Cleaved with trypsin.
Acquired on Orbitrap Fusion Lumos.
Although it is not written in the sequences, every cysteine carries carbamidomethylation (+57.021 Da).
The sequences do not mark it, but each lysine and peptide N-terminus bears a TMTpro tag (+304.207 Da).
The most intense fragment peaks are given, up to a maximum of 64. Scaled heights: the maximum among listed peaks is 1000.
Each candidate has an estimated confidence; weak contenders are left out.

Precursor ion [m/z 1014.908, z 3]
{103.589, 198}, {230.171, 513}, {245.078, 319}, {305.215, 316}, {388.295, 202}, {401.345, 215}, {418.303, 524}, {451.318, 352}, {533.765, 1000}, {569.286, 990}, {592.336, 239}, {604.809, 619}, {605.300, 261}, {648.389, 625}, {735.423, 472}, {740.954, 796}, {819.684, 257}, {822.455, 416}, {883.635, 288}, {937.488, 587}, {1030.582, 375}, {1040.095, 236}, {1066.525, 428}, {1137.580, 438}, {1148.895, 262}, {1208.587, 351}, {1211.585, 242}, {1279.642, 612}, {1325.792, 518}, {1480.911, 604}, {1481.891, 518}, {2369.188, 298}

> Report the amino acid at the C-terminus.
K, that is, lysine.

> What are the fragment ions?
y1 451.318
y2 883.635
y7 1480.911
y7^2 740.954
b1 418.303
b3 648.389
b4 735.423
b5 822.455
b6 937.488
b7 1066.525
b8 1137.580
b9 1208.587
b10 1279.642
internal DE 245.078
internal PEEELK 1030.582
whole tag 305.215

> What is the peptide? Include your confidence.
1) LTESSDEAAAVALPEEELKK - 0.99

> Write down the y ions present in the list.
y1, y2 and y7.

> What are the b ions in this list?
b1, b3, b4, b5, b6, b7, b8, b9 and b10.

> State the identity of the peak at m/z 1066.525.
m/z 1066.525: b7, the first 7 residues (LTESSDE), charge 1+.

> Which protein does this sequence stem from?
Rab3 GTPase-activating protein catalytic subunit (Rab3gap1, A0A1D5RLG3), residues 904 to 923.